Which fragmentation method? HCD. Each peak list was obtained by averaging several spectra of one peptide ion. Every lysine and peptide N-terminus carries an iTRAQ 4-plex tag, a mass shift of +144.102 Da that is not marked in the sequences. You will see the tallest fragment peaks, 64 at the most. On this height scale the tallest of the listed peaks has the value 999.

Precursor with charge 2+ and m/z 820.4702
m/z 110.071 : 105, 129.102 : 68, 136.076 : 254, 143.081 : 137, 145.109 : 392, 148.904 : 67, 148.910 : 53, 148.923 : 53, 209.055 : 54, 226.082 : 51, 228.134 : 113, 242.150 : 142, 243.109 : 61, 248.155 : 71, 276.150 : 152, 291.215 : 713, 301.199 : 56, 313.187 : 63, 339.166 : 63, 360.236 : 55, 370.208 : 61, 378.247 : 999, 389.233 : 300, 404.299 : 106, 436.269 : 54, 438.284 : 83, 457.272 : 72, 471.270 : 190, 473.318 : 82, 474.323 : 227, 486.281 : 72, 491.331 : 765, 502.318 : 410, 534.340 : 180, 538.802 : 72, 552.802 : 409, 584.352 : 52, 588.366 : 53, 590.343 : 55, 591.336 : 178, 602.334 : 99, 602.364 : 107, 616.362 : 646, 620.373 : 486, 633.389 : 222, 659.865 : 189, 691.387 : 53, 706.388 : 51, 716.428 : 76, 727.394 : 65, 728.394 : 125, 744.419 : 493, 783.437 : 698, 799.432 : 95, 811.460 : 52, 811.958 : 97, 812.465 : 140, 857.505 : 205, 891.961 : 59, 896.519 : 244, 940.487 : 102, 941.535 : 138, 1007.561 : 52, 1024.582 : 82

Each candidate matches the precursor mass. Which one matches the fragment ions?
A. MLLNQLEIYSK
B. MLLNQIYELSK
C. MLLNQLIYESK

B - MLLNQIYELSK.

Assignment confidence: very strong, 99%
Peak annotations: [(291.22, "y1 +K"), (378.25, "y2 +S"), (491.33, "y3 +L"), (620.37, "y4 +E"), (783.44, "y5 +Y"), (896.52, "y6 +I"), (1024.58, "y7 +Q"), (276.15, "b1 +M"), (389.23, "b2 +L"), (502.32, "b3 +L"), (616.36, "b4 +N"), (744.42, "b5 +Q"), (857.51, "b6 +I"), (360.24, "y2-H2O"), (473.32, "y3-H2O"), (602.36, "y4-H2O"), (1007.56, "y7-NH3"), (727.39, "b5-NH3"), (248.16, "a1"), (474.32, "a3"), (588.37, "a4"), (716.43, "a5"), (811.46, "precursor-H2O^2"), (811.96, "precursor-NH3^2"), (228.13, "int LN"), (242.15, "int QI"), (243.11, "int NQ"), (136.08, "imm(Y)"), (145.11, "tag ion"), (812.47, "precursor-NH3^2 iso1")]